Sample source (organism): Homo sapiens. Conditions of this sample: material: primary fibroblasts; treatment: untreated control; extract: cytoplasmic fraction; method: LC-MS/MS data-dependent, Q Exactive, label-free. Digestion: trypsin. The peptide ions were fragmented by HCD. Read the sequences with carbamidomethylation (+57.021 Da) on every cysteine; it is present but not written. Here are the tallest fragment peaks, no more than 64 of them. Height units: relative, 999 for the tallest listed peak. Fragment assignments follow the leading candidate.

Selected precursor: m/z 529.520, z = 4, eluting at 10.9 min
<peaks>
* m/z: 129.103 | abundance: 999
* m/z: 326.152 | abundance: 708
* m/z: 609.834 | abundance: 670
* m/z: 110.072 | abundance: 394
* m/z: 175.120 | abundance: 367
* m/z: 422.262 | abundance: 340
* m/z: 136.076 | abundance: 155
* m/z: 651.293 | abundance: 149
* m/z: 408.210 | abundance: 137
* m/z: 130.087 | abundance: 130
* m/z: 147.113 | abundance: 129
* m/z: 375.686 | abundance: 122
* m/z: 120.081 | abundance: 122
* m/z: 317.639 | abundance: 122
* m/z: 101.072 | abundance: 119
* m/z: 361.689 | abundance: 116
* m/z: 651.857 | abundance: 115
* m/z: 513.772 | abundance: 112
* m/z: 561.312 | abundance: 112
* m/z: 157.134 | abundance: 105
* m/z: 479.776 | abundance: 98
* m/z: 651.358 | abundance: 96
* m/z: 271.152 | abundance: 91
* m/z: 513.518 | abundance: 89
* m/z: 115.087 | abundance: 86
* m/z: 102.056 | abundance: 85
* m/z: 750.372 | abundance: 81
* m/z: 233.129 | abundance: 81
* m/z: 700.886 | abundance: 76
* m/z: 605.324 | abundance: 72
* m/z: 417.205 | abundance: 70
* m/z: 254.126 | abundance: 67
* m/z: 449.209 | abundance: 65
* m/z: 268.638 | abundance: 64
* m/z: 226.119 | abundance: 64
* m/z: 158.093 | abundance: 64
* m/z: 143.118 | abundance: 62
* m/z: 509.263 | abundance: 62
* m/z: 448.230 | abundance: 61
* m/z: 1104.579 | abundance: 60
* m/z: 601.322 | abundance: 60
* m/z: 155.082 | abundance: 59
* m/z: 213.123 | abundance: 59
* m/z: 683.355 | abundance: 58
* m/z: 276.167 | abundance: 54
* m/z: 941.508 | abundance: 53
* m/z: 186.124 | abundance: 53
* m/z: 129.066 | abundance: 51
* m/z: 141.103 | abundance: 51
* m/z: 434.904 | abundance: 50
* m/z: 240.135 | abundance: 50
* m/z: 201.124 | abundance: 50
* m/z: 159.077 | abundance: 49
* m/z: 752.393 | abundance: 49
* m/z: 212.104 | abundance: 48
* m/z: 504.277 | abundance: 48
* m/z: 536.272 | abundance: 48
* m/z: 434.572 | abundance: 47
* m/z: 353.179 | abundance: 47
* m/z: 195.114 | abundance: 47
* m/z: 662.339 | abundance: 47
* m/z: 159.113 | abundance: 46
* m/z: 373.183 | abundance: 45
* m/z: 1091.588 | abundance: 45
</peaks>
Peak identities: 326.152 (b5^2) | 609.834 (y10^2) | 110.072 (imm(H)) | 175.120 (y1) | 422.262 (y7^2) | 136.076 (imm(Y)) | 651.293 (b5) | 408.210 (b3) | 375.686 (b6^2) | 317.639 (b5-NH3^2) | 101.072 (imm(Q)) | 513.772 (precursor-CH4SO^4 iso1) | 561.312 (y9^2) | 479.776 (y8^2) | 271.152 (b2) | 513.518 (precursor-CH4SO^4) | 750.372 (b6) | 254.126 (b2-NH3) | 449.209 (b7^2) | 268.638 (b4^2) | 158.093 (y1-NH3) | 1104.579 (y9-NH3) | 601.322 (y10-NH3^2) | 683.355 (y11^2) | 941.508 (y8-NH3) | 536.272 (b4)
Leading candidate: NRHQDVM(ox)PYDSNRVVLR
Est. probability: 99%
Modifications: oxidation on M7 | Chemical formula: C88H143N31O28S | Bonds covered: 10 of 16 | Source protein: Tyrosine-protein phosphatase non-receptor type 23 (PTPN23, Q9H3S7) | Neutral mass: 2114.051 Da | Order taken from the database: N1-R2, S11-L16